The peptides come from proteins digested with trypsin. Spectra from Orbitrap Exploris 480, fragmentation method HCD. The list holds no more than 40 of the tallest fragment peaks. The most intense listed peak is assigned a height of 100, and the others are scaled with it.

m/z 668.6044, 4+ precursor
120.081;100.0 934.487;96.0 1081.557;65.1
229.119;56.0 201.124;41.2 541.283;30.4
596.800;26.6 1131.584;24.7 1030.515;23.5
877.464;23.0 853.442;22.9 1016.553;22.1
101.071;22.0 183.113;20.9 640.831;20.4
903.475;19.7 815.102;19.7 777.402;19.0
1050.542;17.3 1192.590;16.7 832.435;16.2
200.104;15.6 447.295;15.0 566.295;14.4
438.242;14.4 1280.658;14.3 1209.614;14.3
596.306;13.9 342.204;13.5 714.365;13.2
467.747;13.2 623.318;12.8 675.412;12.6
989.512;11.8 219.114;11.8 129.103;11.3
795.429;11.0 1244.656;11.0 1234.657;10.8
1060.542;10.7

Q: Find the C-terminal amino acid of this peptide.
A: The residue is lysine (K).

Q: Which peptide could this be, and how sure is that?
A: LDLAQYRELAAFAQFGSDLDKATK
Assignment confidence: confident
Runners-up: none close

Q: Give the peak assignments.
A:
- 101.071: Imm-Q
- 120.081: Imm-F
- 129.103: y1-18
- 200.104: internal-AQ
- 201.124: a2
- 219.114: internal-AF
- 229.119: b2
- 342.204: b3
- 447.295: y4
- 467.747: y9^2+
- 541.283: y10^2+
- 596.306: y11-18^2+
- 596.800: y11-17^2+
- 640.831: y12^2+
- 675.412: y6
- 714.365: y13^2+
- 777.402: y21^3+
- 815.102: y22^3+
- 853.442: y23^3+
- 877.464: y8
- 934.487: y9
- 989.512: b8
- 1081.557: y10
- 1192.590: y11-17
- 1209.614: y11
- 1244.656: b11
- 1280.658: y12

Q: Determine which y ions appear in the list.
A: y4, y6, y8, y9, y10, y11, y12, y13, y21, y22 and y23.